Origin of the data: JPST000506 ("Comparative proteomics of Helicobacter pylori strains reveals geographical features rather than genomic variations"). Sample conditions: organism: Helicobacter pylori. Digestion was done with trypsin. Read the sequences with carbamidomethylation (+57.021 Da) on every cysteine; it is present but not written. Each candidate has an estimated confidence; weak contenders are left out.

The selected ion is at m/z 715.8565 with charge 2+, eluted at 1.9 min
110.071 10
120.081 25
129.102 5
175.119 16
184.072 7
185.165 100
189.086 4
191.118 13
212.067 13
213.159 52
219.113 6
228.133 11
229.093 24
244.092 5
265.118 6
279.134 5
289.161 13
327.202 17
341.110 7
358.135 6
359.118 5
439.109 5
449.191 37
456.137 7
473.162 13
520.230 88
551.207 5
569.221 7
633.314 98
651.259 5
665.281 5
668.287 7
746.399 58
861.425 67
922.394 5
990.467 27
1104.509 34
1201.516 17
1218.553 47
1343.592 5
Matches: {"VLNNEDILACNR": "99%"}
Elemental formula: C58H99N19O21S; Mass error: +0.1 ppm; Share of listed intensity explained: 84%; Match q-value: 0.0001; Precursor neutral mass: 1429.698 Da
Fragment matches: 175.12 -> y(1), 289.16 -> y(2), 449.19 -> y(3), 520.23 -> y(4), 633.31 -> y(5), 746.40 -> y(6), 861.43 -> y(7), 990.47 -> y(8), 1104.51 -> y(9), 1218.55 -> y(10), 213.16 -> b(2), 327.20 -> b(3), 1201.52 -> y(10)-NH3, 668.29 -> b(6)-NH3, 185.17 -> a(2), 228.13 -> LN internal, 229.09 -> NN internal, 244.09 -> NE internal, 341.11 -> NED-H2O internal, 358.14 -> NNE internal, 359.12 -> NED internal, 473.16 -> NNED internal